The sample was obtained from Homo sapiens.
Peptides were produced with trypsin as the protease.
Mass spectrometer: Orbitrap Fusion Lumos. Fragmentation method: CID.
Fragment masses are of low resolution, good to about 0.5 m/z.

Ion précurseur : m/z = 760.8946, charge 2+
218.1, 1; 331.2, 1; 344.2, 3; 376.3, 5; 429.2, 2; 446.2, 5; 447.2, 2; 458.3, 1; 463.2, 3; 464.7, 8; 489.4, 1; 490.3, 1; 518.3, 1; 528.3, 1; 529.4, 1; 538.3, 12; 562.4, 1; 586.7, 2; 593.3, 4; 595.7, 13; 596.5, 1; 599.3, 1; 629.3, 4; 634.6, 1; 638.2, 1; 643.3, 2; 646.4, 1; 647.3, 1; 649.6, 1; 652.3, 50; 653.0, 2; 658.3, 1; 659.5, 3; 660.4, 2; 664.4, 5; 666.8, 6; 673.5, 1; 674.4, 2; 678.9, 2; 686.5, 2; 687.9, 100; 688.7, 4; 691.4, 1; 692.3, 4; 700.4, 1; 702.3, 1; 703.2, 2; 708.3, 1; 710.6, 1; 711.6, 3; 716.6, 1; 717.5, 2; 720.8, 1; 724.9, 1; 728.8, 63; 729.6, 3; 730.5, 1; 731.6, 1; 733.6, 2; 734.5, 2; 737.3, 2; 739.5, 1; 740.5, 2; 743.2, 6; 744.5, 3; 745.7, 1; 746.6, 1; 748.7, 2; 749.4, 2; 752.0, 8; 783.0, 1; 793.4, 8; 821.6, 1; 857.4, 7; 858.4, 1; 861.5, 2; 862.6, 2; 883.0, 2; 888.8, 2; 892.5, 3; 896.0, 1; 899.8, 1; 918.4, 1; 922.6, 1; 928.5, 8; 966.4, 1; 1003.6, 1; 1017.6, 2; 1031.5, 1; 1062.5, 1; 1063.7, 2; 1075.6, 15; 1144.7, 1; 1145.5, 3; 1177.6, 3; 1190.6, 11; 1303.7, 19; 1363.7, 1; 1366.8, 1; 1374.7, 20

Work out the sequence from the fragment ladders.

A precursor at m/z 760.8946 with charge 2+ means a neutral mass of 1519.775 Da.

y fragments, read from the C-terminus, starting with one water and one proton (19.018):
y? 446.2: +427.2 = an unassigned stretch
y? 593.3: +147.1 = F
y? 664.4: +71.1 = A
y? 793.4: +129.0 = E
y? 892.5: +99.1 = V
y? 1177.6: +285.1 = a gap that could be E + R, or V + W
End of the y ladder to MH+: 343.2 = N with the terminal +229.16

b series, reading in from the N-terminus, initial value a proton (1.007):
b1 344.2: +343.2 = N with the terminal +229.16
b? 629.3: +285.1 = a gap that could be E + R, or V + W
b? 857.4: +228.1 = a gap that could be D + L/I, or E + V, or M + P, or N + N
b? 928.5: +71.1 = A
b? 1075.6: +147.1 = F
b? 1190.6: +115.0 = D
b? 1303.7: +113.1 = L/I
b? 1374.7: +71.0 = A
What remains between the final b ion and the whole peptide (MH+, less water)? 128.1 = Q

These singly charged ions give only part of the sequence: (tmt)-N{285.1}VEAFDLAQ. Mass does not tell L from I, so L stands for either.

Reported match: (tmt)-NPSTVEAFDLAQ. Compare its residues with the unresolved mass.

PST accounts for the 285.1 gap (calc. 285.132).
The whole peptide comes to 1519.772 Da, against 1519.775 measured.

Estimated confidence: confident, 99%
Peak assignments: 344.2 -> b(1), 446.2 -> y(4), 447.2 -> y(4) isotope, 593.3 -> y(5), 629.3 -> b(4), 664.4 -> y(6), 752.0 -> p-H2O 2+, 793.4 -> y(7), 857.4 -> b(6), 858.4 -> b(6) isotope, 892.5 -> y(8), 928.5 -> b(7), 1075.6 -> b(8), 1177.6 -> y(11), 1190.6 -> b(9), 1303.7 -> b(10), 1374.7 -> b(11)